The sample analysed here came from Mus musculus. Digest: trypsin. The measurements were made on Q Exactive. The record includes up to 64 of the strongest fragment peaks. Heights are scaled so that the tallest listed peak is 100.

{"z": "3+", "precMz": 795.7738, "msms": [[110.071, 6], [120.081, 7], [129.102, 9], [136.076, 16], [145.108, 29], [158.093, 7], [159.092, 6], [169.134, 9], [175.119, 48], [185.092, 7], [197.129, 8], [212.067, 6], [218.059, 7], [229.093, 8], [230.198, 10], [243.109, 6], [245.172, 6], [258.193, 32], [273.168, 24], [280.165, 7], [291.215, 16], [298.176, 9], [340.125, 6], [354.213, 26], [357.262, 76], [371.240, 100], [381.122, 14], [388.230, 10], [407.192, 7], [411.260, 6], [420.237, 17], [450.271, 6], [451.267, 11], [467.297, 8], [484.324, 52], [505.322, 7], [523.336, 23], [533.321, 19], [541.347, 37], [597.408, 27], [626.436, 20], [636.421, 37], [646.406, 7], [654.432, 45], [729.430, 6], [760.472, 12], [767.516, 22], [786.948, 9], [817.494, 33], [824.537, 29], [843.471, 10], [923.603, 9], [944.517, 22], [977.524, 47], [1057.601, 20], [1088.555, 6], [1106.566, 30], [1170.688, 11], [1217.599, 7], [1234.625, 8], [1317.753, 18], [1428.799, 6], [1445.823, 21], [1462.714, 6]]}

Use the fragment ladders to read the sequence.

Neutral mass 2384.300 Da (precursor m/z 795.7738, 3+).

y series, C-terminal residue first, counted from water plus a proton (19.018):
y1 175.119: +156.101 = R
y3 371.240: +196.121 = a gap that may be P + V (this step gives no order)
y4 484.324: +113.084 = L/I
y5 597.408: +113.084 = L/I
y6 760.472: +163.064 = Y
y7 817.494: +57.022 = G
y8 977.524: +160.030 = C(+57.02)
y9 1106.566: +129.042 = E
y10 1234.625: +128.059 = Q
y12 1462.714: +228.089 = a gap that may be M + P, or N + N (this step gives no order)
Going from the last y ion to the whole peptide (MH+): 922.59 = residues left unassigned

For the b series, read from the N-terminus and start from a proton (1.007):
b1 258.193: +257.186 = L/I with the terminal +144.10
b2 357.262: +99.069 = V
b4 541.347: +184.085 = a gap that may be P + S (this step gives no order)
b5 654.432: +113.085 = L/I
b6 767.516: +113.084 = L/I
b7 824.537: +57.021 = G
b8 923.603: +99.066 = V

The steps fix (+144.10)-LV<gap 184.085>LLGV<gap 228.089>QEC(+57.02)GYLL<gap 196.121>R, where a mass stands for residues that they leave open. Mass does not tell L from I, so L stands for either.

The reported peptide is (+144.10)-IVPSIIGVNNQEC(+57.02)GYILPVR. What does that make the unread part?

184.085: PS, 184.085 by calculation
228.089: NN, 228.086 by calculation
196.121: PV, 196.121 by calculation
Whole peptide: calculated 2384.301 Da, measured 2384.300.

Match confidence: high
Explained peaks: imm. Y 136.076 | tag ion 145.108 | y1-NH3 158.093 | internal-VP-CO 169.134 | y1 175.119 | internal-PS 185.092 | internal-VP 197.129 | internal-C(+57.02)G 218.059 | internal-NN 229.093 | a1 230.198 | internal-NQ 243.109 | b1 258.193 | internal-PSI-H2O 280.165 | internal-PSI 298.176 | y3-NH3 354.213 | b2 357.262 | y3 371.240 | internal-C(+57.02)GY 381.122 | internal-PSII 411.260 | y4-NH3 467.297 | y4 484.324 | b4-H2O 523.336 | b4 541.347 | y5 597.408 | a5 626.436 | b5-H2O 636.421 | b5 654.432 | y6 760.472 | b6 767.516 | y7 817.494 | b7 824.537 | b8 923.603 | y8 977.524 | y9-H2O 1088.555 | y9 1106.566 | y10-NH3 1217.599 | y10 1234.625 | y12 1462.714